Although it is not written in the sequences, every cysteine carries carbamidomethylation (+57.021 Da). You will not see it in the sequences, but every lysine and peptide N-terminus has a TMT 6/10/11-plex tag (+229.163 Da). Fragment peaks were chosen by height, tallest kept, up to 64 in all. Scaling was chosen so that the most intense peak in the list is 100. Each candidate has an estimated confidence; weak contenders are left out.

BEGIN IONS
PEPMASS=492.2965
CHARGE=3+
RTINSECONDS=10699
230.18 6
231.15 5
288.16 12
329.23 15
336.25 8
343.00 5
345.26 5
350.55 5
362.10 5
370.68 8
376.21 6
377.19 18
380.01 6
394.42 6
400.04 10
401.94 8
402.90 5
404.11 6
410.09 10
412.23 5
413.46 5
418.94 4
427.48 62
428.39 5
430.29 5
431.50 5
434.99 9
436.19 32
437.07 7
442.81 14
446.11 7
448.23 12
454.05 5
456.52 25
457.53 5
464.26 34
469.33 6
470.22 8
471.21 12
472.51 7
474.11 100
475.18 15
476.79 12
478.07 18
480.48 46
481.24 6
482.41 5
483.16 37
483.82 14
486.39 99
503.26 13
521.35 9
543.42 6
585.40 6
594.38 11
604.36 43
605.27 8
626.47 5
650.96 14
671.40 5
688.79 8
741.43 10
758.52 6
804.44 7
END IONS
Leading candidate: SLIQSLTSQIR (prob. 99%)
Formula: C61[13C]4H116N17[15N]O20
Matched intensity: 39%
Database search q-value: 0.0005
From protein: Inositol hexakisphosphate and diphosphoinositol-pentakisphosphate kinase (Ppip5k2, A0ABK0LQY2)
Protein positions: 668-678
Taxon: Rattus norvegicus
Measured neutral mass: 1473.868 Da
Cleavage: one end was not made by the enzyme
Stretches of unproven order: S1-L2, S8-Q9
Peaks accounted for: 288.16 [y2 +IR]; 503.26 [y4 +SQ]; 604.36 [y5 +T]; 804.44 [y7 +SL]; 430.29 [b2 +SL]; 543.42 [b3 +I]; 671.40 [b4 +Q]; 758.52 [b5 +S]; 436.19 [b6++ +L]; 594.38 [b9++ +TSQ]; 650.96 [b10++ +I]; 412.23 [b2-H2O]; 427.48 [b6-H2O++]; 478.07 [b7-H2O++]; 521.35 [b8-H2O++]; 486.39 [precursor-H2O+++]; 605.27 [y5 13C]

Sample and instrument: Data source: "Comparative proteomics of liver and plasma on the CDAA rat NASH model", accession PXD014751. The sample was sourced from Rattus norvegicus. Rats were fed a choline-deficient L-amino acid-defined (CDAA) diet with cholesterol to induce NASH or a choline-supplemented (CSAA) control diet, and liver and plasma were profiled by TMT proteomics at 12 weeks to find fibrosis-predictive plasma biomarkers. Healthy and diseased animals were distributed equally across TMT plexes, and the results were integrated with liver RNA-Seq and histology. Sample conditions: strain: Han Wistar (RjHan:WI); time: 12 weeks on diet; diet: CDAA and CSAA animals mixed in one TMT plex. Proteolysis was carried out with trypsin. Which instrument and fragmentation? Orbitrap Fusion Lumos and CID. Fragment masses are of low resolution, good to about 0.5 m/z.